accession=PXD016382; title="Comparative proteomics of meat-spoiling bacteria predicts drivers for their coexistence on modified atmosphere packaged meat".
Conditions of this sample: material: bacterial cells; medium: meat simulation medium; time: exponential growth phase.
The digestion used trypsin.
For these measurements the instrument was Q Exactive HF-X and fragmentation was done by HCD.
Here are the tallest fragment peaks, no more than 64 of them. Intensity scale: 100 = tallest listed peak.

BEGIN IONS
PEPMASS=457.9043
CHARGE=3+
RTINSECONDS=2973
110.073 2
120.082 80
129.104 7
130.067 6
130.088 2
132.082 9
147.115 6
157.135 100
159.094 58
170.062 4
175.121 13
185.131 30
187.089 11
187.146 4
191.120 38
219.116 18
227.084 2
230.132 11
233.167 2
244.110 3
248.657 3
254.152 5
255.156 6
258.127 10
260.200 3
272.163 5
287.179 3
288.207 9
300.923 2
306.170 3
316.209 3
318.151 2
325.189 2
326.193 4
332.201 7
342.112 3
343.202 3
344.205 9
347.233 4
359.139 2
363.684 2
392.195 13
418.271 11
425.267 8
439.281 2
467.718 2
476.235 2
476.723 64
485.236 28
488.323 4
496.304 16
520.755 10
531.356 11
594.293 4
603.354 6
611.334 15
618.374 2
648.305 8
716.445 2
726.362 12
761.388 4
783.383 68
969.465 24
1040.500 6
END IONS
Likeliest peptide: AIFAWGDDAHLR
Match confidence: 99%
Mods: none
Precursor error: +13.1 ppm
Share of listed intensity explained: 81%
Backbone bonds with an ion: 10 of 11
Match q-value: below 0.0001
Observed mass: 1370.691 Da
What each peak is: 110.073 -> H immonium, 120.082 -> F immonium, 157.135 -> a(2), 159.094 -> W immonium, 175.121 -> y(1), 185.131 -> b(2), 191.120 -> int. FA-CO, 219.116 -> int. FA, 230.132 -> int. AW-CO, 244.110 -> int. WG, 248.657 -> y(4)²⁺, 258.127 -> int. AW, 288.207 -> y(2), 306.170 -> y(5)²⁺, 332.201 -> b(3), 359.139 -> int. WGD, 363.684 -> y(6)²⁺, 392.195 -> y(7)²⁺, 425.267 -> y(3), 476.235 -> y(8)-H2O²⁺, 476.723 -> y(8)-NH3²⁺, 485.236 -> y(8)²⁺, 496.304 -> y(4), 520.755 -> y(9)²⁺, 594.293 -> y(10)²⁺, 611.334 -> y(5), 726.362 -> y(6), 783.383 -> y(7), 969.465 -> y(8), 1040.500 -> y(9)